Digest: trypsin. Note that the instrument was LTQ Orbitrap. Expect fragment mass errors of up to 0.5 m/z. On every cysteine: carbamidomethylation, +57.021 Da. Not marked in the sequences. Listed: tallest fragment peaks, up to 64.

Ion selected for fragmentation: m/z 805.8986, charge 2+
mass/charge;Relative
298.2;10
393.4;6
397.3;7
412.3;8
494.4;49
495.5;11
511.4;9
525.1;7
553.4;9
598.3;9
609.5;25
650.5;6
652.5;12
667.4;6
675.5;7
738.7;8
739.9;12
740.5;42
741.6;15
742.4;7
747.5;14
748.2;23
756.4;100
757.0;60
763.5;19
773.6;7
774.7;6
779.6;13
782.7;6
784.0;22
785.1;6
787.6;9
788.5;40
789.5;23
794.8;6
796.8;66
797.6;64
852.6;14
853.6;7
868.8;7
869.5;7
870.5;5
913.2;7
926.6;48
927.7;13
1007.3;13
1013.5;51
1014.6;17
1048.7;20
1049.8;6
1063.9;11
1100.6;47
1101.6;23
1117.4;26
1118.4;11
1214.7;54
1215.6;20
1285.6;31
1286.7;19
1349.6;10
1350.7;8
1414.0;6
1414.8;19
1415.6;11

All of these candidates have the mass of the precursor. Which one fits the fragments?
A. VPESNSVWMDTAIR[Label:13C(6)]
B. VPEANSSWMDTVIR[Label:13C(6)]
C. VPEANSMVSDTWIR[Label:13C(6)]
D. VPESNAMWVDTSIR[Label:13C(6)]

B - VPEANSSWMDTVIR[Label:13C(6)].

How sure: 0.99
Matched peaks: a3 at 298.2, y3 at 393.4, b4 at 397.3, y4 at 494.4, y4 isotope at 495.5, b5 at 511.4, b6 at 598.3, y5 at 609.5, b7-H2O at 667.4, y6 at 740.5, y6 isotope at 741.6, y13-H2O++ at 747.5, y13++ at 756.4, p-H2O++ at 796.8, y7 at 926.6, y7 isotope at 927.7, y8 at 1013.5, y8 isotope at 1014.6, y9 at 1100.6, y9 isotope at 1101.6, b10 at 1117.4, b10 isotope at 1118.4, y10 at 1214.7, y10 isotope at 1215.6, y11 at 1285.6, y11 isotope at 1286.7, y12 at 1414.8, y12 isotope at 1415.6